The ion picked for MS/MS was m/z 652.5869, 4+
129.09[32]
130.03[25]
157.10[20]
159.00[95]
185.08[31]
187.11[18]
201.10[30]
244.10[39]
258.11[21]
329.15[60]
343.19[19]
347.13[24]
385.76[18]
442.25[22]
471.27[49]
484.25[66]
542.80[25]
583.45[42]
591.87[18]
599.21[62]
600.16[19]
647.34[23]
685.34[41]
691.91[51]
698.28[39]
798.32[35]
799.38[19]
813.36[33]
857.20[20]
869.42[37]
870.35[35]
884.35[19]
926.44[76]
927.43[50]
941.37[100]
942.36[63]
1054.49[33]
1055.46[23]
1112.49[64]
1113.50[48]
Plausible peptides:
#1 TDRIQALAGWIAEQIGADVN[+0.9840]HATR 99%
PTMs: deamidation on N20
Chemical formula: C112H179N35O37
Theoretical neutral mass: 2606.3201 Da
Precursor mass error: -0.6 ppm
Matched intensity: 76%
Backbone bonds with an ion: 17 of 23
Observed mass: 2606.318 Da
Order not fixed by the main ion series: T1-R3, Q5-A6, A12-E13, A22-R24
Interpreted peaks: 347.13 y3; 484.25 y4; 599.21 y5; 698.28 y6; 813.36 y7; 884.35 y8; 941.37 y9; 471.27 y9^2; 1054.49 y10; 591.87 y11^2; 691.91 y13^2; 187.11 b3^2; 244.10 b4^2; 685.34 b6; 343.19 b6^2; 798.32 b7; 869.42 b8; 926.44 b9; 1112.49 b10; 157.10 y1-18; 258.11 y2-18; 159.00 immonium W; 600.16 y5 M+1; 799.38 b7 M+1; 927.43 b9 M+1; 942.36 y9 M+1; 1055.46 y10 M+1; 1113.50 b10 M+1

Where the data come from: The protease used was trypsin. MS instrument: Orbitrap Fusion | fragmentation: HCD. Low-resolution MS/MS; allow 0.5 m/z on fragment masses.